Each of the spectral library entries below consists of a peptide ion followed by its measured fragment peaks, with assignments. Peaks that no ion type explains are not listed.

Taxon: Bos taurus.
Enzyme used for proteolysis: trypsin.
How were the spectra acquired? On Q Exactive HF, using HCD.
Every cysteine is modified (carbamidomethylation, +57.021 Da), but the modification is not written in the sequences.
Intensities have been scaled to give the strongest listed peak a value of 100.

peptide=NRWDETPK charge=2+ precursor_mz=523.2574
<peaks>
147.113|37 "y1"
226.154|25 "y2-H2O"
244.165|100 "y2"
345.213|13 "y3"
572.259|49 "b4"
701.301|39 "b5"
758.329|21 "y6-NH3"
775.362|12 "y6"
784.337|15 "b6-H2O"
802.345|49 "b6"
</peaks>
ID confidence: high

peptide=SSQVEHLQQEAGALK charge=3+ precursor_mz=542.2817
<peaks>
147.076|86 "a2"
147.112|100 "y1"
157.061|24 "b2-H2O"
175.071|51 "b2"
260.196|54 "y2"
303.130|24 "b3"
388.254|22 "y4"
459.294|22 "y5"
661.855|24 "y12(2+)"
716.401|25 "y7"
717.375|29 "y13-NH3(2+)"
844.451|36 "y8"
957.525|34 "y9"
</peaks>
ID confidence: high

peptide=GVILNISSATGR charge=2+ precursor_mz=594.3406
<peaks>
157.097|18 "b2"
175.119|100 "y1"
270.182|52 "b3"
341.218|18 "int(ILN)"
491.256|14 "y5"
578.289|89 "y6"
691.373|34 "y7"
805.414|80 "y8"
918.501|58 "y9"
</peaks>
ID confidence: high